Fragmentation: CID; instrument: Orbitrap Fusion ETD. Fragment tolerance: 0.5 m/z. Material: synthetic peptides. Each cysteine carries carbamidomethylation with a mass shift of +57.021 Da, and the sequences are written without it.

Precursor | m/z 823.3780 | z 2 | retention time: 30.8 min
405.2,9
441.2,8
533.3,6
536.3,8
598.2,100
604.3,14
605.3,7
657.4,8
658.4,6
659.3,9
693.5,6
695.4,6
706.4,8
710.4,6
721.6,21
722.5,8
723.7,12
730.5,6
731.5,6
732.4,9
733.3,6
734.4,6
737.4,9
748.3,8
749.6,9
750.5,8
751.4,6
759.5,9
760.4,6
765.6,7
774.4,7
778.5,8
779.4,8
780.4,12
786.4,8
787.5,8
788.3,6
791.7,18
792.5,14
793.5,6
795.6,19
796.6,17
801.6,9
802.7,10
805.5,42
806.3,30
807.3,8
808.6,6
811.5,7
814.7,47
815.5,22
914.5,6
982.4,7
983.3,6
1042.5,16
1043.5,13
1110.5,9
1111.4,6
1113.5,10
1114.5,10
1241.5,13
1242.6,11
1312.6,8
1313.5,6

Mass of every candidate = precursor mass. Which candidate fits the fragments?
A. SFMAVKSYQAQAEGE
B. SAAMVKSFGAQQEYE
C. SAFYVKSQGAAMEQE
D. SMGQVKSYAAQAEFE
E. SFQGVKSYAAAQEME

SFMAVKSYQAQAEGE, choice A. Matches (b and y ions) = 17 for A, 3 for B, 6 for C, 5 for D and 6 for E.

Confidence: near certain, 99%
Ion assignments: 405.2 [y4], 533.3 [y5], 604.3 [y6], 732.4 [y7], 982.4 [y9], 1110.5 [y10], 706.4 [y13++], 536.3 [b5], 751.4 [b7], 914.5 [b8], 1042.5 [b9], 1113.5 [b10], 1241.5 [b11], 1312.6 [b12], 721.6 [b13++], 734.4 [b7-NH3], 814.7 [prec-H2O++], 1043.5 [b9 isotope], 1111.4 [y10 isotope], 1242.6 [b11 isotope], 1313.5 [b12 isotope]